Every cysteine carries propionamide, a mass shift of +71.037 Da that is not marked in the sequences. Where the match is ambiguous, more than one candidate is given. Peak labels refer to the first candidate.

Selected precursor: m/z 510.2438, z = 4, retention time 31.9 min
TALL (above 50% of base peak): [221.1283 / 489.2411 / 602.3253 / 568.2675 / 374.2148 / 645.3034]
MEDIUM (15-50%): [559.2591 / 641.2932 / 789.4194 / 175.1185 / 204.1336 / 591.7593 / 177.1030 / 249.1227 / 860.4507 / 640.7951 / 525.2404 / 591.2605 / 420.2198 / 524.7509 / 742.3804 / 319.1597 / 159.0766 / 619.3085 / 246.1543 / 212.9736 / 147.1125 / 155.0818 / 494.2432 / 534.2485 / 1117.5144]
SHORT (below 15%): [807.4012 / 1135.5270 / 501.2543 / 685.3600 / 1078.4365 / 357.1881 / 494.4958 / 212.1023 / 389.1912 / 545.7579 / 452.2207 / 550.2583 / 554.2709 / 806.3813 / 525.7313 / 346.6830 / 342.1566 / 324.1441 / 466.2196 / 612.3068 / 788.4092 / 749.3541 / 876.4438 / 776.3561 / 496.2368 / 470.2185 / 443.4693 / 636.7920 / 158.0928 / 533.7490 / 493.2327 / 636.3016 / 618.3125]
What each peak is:
  155.0818 internal-PG
  158.0928 y1-NH3
  175.1185 y1
  177.1030 a2
  246.1543 y2
  324.1441 b3-H2O
  342.1566 b3
  357.1881 y3-NH3
  374.2148 y3
  389.1912 b7++
  420.2198 y8-CH4SO++
  452.2207 y8++
  470.2185 b4
  489.2411 y4
  494.2432 p-CH4SO++++
  494.4958 p-CH4SO++++ isotope
  496.2368 b9++
  524.7509 b10++
  559.2591 b11-H2O++
  568.2675 b11++
  602.3253 y5
  636.3016 b13-H2O++
  636.7920 b13-NH3++
  645.3034 b13++
  685.3600 y6-CH4SO
  742.3804 y7-CH4SO
  749.3541 y6
  776.3561 y15-NH3++
  806.3813 y7
  876.4438 b8
  1117.5144 b11-H2O
  1135.5270 b11
Proposed sequence: GFHQLHGVDGSPGM(+15.99)LDQAR
ID confidence: 0.99
Lower-ranked matches: none in contention
Modified residues: oxidation on M14
Intensity explained: 55%
Bonds covered: 14 of 18
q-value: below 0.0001
Protein: Methyltransferase like 27 (METTL27, A0A3Q1LLI2)
Species: Bos taurus
Order not shown by the fragments: G1-H3, L5-G7

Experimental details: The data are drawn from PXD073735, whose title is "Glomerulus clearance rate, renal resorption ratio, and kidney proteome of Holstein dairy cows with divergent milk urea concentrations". Taxon: Bos taurus. The peptides result from digestion with trypsin. Which instrument? Q Exactive HF.